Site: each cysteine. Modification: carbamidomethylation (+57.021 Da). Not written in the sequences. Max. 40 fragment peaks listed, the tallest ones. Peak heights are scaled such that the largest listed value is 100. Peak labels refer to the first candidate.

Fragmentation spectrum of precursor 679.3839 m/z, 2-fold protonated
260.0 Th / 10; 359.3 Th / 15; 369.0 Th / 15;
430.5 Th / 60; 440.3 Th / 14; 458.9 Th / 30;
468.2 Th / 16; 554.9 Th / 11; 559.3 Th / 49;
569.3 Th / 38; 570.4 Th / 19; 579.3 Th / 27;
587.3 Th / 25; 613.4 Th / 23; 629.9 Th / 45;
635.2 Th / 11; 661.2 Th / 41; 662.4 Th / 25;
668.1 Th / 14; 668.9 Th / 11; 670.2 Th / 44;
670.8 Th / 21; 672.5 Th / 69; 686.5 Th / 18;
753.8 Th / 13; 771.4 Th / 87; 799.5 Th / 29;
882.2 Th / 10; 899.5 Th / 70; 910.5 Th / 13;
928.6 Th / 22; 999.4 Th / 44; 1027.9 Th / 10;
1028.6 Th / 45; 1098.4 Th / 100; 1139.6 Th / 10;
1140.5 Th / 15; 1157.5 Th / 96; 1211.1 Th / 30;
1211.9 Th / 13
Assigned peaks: y(2)+ +IK (260.0), y(3)+ +V (359.3), y(4)+ +A (430.5), y(5)+ +E (559.3), y(6)+ +I (672.5), y(7)+ +V (771.4), y(8)+ +Q (899.5), y(9)+ +E (1028.6), y(10)+ +E (1157.5), y(10)++ (579.3), y(11)++ +T (629.9), b(4)+ (458.9), b(5)+ +Q (587.3), b(6)+ +V (686.5), b(7)+ +I (799.5), b(8)+ +E (928.6), b(9)+ +A (999.4), b(10)+ +V (1098.4), y(10)-H2O+ (1139.6), y(10)-NH3+ (1140.5), b(5)-H2O+ (569.3), b(8)-H2O+ (910.5), prec-H2O++ (670.2)
Candidate peptides:
- VTEEQVIEAVIK	secure
Calculated mass: 1356.7500 Da; Explained intensity: 76%; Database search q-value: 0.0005; Taxon: Acetobacterium wieringae; Observed mass: 1356.753 Da

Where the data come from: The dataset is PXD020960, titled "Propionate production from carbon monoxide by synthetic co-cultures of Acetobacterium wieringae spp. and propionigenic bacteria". The study covers Acetobacterium wieringae and Anaerotignum neopropionicum DSM 3847. Recorded for this sample: strain: Acetobacterium wieringae strain JM + Anaerotignum neopropionicum DSM 3847; material: cell pellet; treatment: carbon monoxide with 20 mM acetate; medium: basal medium with 1 mM formate, 0.1 g/L yeast extract, 20 mM acetate, CO/N2/CO2 (50:30:20) headspace; time: day 15; extract: SDS lysate, in-gel trypsin digest; fraction: gel slice 3. Proteolysis: trypsin. Acquisition details: instrument LTQ Orbitrap, fragmentation CID. MS2 resolution: low (0.5 m/z tolerance).